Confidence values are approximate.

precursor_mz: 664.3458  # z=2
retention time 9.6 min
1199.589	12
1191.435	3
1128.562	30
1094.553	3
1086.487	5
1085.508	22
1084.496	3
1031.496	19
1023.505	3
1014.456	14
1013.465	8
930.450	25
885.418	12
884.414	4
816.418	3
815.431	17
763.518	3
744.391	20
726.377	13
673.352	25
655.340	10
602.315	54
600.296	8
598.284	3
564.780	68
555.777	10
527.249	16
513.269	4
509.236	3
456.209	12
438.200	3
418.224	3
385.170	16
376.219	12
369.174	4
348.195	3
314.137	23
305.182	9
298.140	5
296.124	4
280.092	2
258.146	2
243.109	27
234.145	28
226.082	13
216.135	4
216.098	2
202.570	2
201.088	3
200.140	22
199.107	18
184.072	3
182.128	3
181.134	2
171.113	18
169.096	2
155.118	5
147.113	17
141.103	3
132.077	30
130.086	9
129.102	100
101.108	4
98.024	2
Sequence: KAPTDAAAPEAASK
Certainty: 99%
Modified residues: none | Theoretical neutral mass: 1326.6779 Da | Intensity explained: 78% | Bonds covered: 12 of 13 | Organism: Myxococcus xanthus | Residues whose order the peaks leave open: P9-E10
Annotated peaks:
129.10 y1-H2O
564.78 y12^2
602.32 y6
1128.56 y12
234.15 y2
673.35 y7
930.45 y10
314.14 internal PTD
200.14 b2
744.39 y8
1031.50 y11
199.11 internal PT
171.11 internal PT-CO
147.11 y1
815.43 y9
527.25 internal PTDAAA
385.17 internal APTD
726.38 b8
376.22 y4
1199.59 y13
456.21 internal PTDAA
555.78 y12-H2O^2
655.34 b7
305.18 y3
130.09 y1-NH3
600.30 y13^2
298.14 internal APE
513.27 b5
296.12 internal PTD-H2O
101.11 a1
216.14 y2-H2O
369.17 internal AAPE
1094.55 b12
1023.51 b11
201.09 internal EA
141.10 internal AP-CO
182.13 b2-H2O
169.10 internal AP

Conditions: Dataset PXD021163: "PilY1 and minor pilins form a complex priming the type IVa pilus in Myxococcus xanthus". The specimen is from Myxococcus xanthus DK 1622. Sample details: strain: DK1622 derivative. Protease used: trypsin. The data come from Q Exactive.